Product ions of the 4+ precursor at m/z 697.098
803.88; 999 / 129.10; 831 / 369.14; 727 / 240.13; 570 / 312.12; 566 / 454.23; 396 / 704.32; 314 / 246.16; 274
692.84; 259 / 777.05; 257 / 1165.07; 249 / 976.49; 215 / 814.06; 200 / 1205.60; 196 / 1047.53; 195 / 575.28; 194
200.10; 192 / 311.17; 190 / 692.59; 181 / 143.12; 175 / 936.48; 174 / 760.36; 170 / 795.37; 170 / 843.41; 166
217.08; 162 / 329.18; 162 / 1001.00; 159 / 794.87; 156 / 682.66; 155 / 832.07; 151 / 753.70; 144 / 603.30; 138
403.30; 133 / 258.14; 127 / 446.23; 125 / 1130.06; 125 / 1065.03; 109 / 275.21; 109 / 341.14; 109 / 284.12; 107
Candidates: {"EKAQAEQEEQERLQKQKEEAEAR": "highly likely"}
Modified residues: none
Chemical formula: C113H189N37O45
Bonds covered: 10 of 22
Protein match: MAP7 domain-containing protein 1 (MAP7D1, Q3KQU3)
Position in protein: 660-682
Residues the ladder does not order: E1-K2, A5-E6, E9-K17, A20-E21, A22-R23
Peak identities: {"b2-H2O": 240.13, "y2": 246.16, "b2": 258.14, "b3-H2O": 311.17, "b3": 329.18, "y4": 446.23, "y5": 575.28, "precursor-H2O++++": 692.59, "precursor-NH3++++": 692.84, "y6": 704.32, "y19+++": 777.05, "y21+++": 843.41, "y15++": 936.48, "y16++": 1001.00, "y17++": 1065.03, "y19++": 1165.07}

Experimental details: organism=Homo sapiens. Recorded for this sample: clinical group: histologically normal; time: fetal; material: heart; extract: basic reversed-phase peptide fractionation; method: basic reversed-phase fractionation, LTQ Orbitrap Elite; fraction: 20. The digesting enzyme was trypsin. Fragmentation mode: HCD.